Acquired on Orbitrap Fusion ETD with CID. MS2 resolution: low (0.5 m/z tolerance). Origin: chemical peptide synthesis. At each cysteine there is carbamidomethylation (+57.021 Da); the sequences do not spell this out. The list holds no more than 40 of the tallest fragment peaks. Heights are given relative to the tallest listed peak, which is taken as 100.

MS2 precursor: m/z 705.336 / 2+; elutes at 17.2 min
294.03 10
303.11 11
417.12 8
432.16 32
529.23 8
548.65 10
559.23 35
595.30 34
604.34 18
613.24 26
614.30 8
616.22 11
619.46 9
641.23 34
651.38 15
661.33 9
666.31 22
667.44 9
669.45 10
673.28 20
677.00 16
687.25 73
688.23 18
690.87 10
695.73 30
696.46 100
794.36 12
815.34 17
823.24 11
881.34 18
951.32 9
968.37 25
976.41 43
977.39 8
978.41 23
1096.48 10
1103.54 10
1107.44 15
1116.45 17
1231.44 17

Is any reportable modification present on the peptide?
None to report.

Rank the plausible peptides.
AIEQSSQAYEQR [very high]

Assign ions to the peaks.
696.46 is prec-H2O^2, 595.30 is y4, 432.16 is y3, 613.24 is y10^2, 968.37 is y8, 978.41 is b9, 666.31 is y5, 881.34 is y7, 604.34 is y10-H2O^2, 815.34 is b8, 1107.44 is b10, 794.36 is y6, 303.11 is y2, 616.22 is b6, 548.65 is y9^2, 1096.48 is y9, 667.44 is y5 M+1, 529.23 is b5

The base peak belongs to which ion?
m/z 696.46 is identified as prec-H2O^2, representing the whole peptide after loss of water.

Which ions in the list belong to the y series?
y2, y3, y4, y5, y6, y7, y8, y9 and y10.

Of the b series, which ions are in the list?
b5, b6, b8, b9 and b10.

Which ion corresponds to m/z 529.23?
The m/z 529.23 peak is b5, meaning the first 5 residues (AIEQS), charge 1+.